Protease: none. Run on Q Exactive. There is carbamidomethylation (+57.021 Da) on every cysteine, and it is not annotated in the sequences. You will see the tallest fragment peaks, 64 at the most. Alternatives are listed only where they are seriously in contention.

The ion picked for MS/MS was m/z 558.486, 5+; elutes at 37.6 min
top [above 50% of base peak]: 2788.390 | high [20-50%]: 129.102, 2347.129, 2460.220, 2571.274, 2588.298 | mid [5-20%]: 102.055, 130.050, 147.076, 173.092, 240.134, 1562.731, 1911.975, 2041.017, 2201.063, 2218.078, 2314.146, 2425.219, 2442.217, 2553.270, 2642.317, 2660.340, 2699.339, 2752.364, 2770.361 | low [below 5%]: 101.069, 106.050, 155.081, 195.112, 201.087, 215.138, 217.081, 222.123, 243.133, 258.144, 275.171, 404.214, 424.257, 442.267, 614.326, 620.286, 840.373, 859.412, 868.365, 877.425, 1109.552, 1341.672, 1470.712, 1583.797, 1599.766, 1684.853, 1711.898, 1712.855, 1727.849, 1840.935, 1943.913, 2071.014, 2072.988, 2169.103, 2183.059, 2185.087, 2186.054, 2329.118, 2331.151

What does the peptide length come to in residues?
The peptide has 24 residues.

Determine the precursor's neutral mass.
M = (m/z − 1.00728) × 5 = 2787.394 Da.

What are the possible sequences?
AEKLEALSVREAREEAEEKSEEKQ
Estimated probability: 99%

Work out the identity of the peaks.
101.069 (immonium Q), 102.055 (immonium E), 130.050 (y(1)-17), 147.076 (y(1)), 173.092 (a(2)), 201.087 (b(2)), 215.138 (int LE-28), 217.081 (int SE), 243.133 (int LE), 258.144 (y(2)-17), 275.171 (y(2)), 404.214 (y(3)), 424.257 (b(4)-18), 442.267 (b(4)), 620.286 (y(5)), 859.412 (y(7)-18), 877.425 (y(7)), 1109.552 (y(19)^2), 1562.731 (y(13)), 1711.898 (b(15)), 1911.975 (b(17)), 2041.017 (b(18)), 2169.103 (b(19)), 2201.063 (y(19)-17), 2218.078 (y(19)), 2329.118 (y(20)-18), 2347.129 (y(20)), 2442.217 (y(21)-18), 2460.220 (y(21)), 2571.274 (y(22)-17), 2588.298 (y(22)), 2642.317 (b(23)), 2699.339 (y(23)-18), 2788.390 (prec)